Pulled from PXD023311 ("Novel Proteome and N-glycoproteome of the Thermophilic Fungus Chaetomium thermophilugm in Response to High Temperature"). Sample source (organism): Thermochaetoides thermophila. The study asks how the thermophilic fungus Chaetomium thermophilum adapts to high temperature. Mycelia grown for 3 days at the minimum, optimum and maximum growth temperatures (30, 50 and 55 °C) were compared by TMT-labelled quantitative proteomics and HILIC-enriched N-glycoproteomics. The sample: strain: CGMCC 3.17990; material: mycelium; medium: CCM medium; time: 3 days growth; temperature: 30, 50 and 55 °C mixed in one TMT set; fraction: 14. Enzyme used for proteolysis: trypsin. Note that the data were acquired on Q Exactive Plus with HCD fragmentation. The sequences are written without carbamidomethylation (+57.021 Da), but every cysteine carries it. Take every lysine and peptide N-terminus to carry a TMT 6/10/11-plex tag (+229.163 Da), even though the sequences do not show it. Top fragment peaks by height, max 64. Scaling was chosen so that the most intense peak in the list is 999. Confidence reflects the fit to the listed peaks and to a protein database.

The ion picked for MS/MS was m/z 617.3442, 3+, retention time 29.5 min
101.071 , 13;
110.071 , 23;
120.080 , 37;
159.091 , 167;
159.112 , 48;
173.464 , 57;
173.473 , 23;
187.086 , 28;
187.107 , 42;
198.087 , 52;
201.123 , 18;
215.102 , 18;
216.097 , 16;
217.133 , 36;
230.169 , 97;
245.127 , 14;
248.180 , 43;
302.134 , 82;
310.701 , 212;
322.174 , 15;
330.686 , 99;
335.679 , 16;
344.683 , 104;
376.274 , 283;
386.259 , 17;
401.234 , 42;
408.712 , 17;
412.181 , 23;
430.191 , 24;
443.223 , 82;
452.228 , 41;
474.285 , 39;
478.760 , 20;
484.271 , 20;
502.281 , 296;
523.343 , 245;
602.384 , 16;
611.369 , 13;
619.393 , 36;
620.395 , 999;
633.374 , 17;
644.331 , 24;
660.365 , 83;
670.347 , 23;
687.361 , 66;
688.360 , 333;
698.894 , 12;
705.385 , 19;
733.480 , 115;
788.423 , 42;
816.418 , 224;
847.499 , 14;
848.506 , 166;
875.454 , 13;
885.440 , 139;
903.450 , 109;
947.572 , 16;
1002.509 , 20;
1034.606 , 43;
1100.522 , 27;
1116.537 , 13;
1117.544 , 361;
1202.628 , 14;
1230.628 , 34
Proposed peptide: GNTWQSVDLPFK
P(correct): 0.99
Molecular formula: C80[13C]8H134N18[15N]2O23
Calculated monoisotopic mass: 1849.0140 Da
Matched intensity: 84%
Bonds covered: 10 of 11
Protein match: CBM1 domain-containing protein (CTHT_0040730, G0SA22)
Organism: Chaetomium thermophilum
Residues whose order the peaks leave open: G1-N2
Ion assignments:
101.071 imm Q
120.080 imm F
159.091 imm W
159.112 internal-SV-CO
187.107 internal-SV
198.087 internal-NT-H2O
215.102 internal-VD
216.097 internal-NT
217.133 internal-PF-CO
230.169 cleaved tag
245.127 internal-PF
302.134 internal-SVD
310.701 y3++
376.274 y1
401.234 b2
430.191 internal-QSVD
474.285 y6++
484.271 b3-H2O
502.281 b3
523.343 y2
602.384 y3-H2O
620.395 y3
660.365 a4
670.347 b4-H2O
688.360 b4
733.480 y4
788.423 a5
816.418 b5
848.506 y5
875.454 a6
885.440 b6-H2O
903.450 b6
947.572 y6
1002.509 b7
1034.606 y7
1100.522 b8-NH3
1117.544 b8
1202.628 a9
1230.628 b9